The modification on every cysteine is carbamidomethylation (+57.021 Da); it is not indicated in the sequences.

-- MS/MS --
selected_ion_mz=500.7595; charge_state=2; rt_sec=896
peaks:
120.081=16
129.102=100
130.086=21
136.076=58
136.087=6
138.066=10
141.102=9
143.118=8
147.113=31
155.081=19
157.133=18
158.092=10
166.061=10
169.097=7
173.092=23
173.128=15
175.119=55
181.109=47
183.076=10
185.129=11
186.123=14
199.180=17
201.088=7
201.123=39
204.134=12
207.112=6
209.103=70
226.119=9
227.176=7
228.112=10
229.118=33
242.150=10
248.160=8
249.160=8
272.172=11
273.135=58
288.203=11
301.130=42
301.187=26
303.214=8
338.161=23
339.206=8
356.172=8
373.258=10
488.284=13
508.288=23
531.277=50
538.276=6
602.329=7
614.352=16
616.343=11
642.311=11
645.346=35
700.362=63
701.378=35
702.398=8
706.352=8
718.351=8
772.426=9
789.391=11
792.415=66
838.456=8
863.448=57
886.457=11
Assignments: y1 at 175.119 | y4 at 508.288 | y5 at 645.346 | y6 at 792.415 | y7 at 863.448 | b2 at 209.103 | b3 at 356.172 | y1-NH3 at 158.092 | b3-H2O at 338.161 | a2 at 181.109 | imm. F at 120.081 | imm. Y at 136.076
Proposed peptide: HAFHGLYR, probability 99%
Formula: C47H65N15O10
Bonds covered: 5 of 7
Measured neutral mass: 999.504 Da

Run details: Cleaved with trypsin. Run on Q Exactive HF, fragmented with HCD.